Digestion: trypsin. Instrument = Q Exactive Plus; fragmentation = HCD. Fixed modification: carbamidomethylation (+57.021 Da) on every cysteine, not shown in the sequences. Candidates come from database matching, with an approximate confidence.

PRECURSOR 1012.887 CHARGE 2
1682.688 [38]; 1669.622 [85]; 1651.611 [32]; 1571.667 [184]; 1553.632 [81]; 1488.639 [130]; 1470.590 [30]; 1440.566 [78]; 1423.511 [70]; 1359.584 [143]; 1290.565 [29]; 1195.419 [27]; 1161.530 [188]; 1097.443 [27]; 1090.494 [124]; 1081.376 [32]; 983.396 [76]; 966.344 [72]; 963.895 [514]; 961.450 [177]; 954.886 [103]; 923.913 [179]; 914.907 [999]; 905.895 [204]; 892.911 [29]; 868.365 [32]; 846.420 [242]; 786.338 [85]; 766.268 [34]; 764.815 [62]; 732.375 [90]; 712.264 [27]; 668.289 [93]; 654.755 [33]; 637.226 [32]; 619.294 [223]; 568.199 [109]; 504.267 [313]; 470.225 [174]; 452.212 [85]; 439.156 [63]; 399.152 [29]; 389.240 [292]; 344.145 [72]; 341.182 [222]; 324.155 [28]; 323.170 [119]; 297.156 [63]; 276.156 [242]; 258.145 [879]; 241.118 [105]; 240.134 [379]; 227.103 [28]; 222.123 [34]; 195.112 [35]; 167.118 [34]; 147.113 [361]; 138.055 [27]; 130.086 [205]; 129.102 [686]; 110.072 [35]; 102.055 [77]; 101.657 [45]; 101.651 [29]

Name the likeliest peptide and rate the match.
KET[Phospho]ES[Phospho]EAEDNLDDLEK - 99%

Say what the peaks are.
102.06,immonium E
129.10,y1-H2O
130.09,y1-NH3
147.11,y1
240.13,b2-H2O
241.12,b2-NH3
258.15,b2
276.16,y2
341.18,b3-H3PO4
344.15,int LDD
389.24,y3
439.16,b3
470.23,b4-H3PO4
504.27,y4
568.20,b4
619.29,y5
637.23,b5-H3PO4
654.76,b11-H3PO4++
712.26,b12-H3PO4++
732.38,y6
766.27,b6-H3PO4
846.42,y7
961.45,y8
963.90,precursor-H3PO4++
966.34,b8-H3PO4
1081.38,b9-H3PO4
1090.49,y9
1161.53,y10
1195.42,b10-H3PO4
1290.57,y11
1359.58,y12-H3PO4
1423.51,b12-H3PO4
1488.64,y13-H3PO4